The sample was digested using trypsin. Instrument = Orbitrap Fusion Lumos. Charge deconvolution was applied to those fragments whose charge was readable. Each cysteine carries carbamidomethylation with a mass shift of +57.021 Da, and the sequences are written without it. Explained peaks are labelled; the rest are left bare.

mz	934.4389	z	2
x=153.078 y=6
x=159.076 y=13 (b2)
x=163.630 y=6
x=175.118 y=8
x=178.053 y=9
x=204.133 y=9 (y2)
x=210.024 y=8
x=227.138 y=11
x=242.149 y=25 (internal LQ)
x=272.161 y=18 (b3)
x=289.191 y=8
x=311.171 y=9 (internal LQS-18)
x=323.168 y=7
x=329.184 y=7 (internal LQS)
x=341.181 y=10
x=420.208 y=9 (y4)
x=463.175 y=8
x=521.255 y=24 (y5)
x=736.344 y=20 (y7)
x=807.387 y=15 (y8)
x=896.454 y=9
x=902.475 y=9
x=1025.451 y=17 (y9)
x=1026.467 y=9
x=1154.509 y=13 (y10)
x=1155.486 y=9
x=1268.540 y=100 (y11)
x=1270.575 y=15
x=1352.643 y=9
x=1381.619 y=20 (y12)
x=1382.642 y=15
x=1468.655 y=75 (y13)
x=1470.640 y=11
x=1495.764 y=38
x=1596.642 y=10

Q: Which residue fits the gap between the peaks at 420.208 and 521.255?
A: Measured gap 101.047 versus residue mass 101.048: a match to threonine (T).

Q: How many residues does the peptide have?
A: The peptide has 17 residues.

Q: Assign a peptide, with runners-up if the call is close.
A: SALQSINEW(diox)ASQTTDGK
Assignment confidence: fairly confident
Other candidates: none

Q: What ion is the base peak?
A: Identity of m/z 1268.540: y11 - the last 11 residues (NEWASQTTDGK), charge 1+.

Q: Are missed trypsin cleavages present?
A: None present.

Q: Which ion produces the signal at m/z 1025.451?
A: The peak at m/z 1025.451 comes from y9, that is, the last 9 residues (WASQTTDGK), charge 1+.

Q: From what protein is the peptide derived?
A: Serpin H1 (Serpinh1, P19324), residues 167 to 183.